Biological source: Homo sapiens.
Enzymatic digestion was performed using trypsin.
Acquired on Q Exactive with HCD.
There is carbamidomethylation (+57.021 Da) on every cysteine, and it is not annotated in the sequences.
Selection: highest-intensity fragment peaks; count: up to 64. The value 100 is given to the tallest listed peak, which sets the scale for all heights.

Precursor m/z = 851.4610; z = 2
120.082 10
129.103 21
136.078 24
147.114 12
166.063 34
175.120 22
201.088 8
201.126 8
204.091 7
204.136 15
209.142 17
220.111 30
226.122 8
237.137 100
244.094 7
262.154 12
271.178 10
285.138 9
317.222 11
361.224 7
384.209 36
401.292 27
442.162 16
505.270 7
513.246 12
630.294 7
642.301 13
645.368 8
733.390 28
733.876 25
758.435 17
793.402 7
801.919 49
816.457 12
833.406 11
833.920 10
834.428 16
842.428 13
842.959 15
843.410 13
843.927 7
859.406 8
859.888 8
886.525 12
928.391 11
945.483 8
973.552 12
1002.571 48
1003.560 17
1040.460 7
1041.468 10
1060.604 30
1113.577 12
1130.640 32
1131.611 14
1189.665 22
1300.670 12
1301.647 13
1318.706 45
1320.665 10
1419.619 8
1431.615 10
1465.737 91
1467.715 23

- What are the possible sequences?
  VHFEESSKLEDLLR (prob. 99%)

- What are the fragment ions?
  [(120.082, "immonium F"), (175.120, "y_1"), (209.142, "a_2"), (237.137, "b_2"), (271.178, "y_2-17"), (285.138, "internal HF"), (384.209, "b_3"), (401.292, "y_3"), (513.246, "b_4"), (642.301, "b_11-18^2+"), (645.368, "y_5"), (733.390, "y_12^2+"), (758.435, "y_6"), (793.402, "y_13-17^2+"), (801.919, "y_13^2+"), (842.428, "p-18^2+"), (886.525, "y_7"), (973.552, "y_8"), (1060.604, "y_9"), (1189.665, "y_10"), (1300.670, "y_11-18"), (1301.647, "y_11-17"), (1318.706, "y_11"), (1465.737, "y_12")]

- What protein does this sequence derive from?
  X-ray repair cross-complementing protein 6 (XRCC6, P12956), residues 231 to 244.

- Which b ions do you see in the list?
  b2, b3 and b4.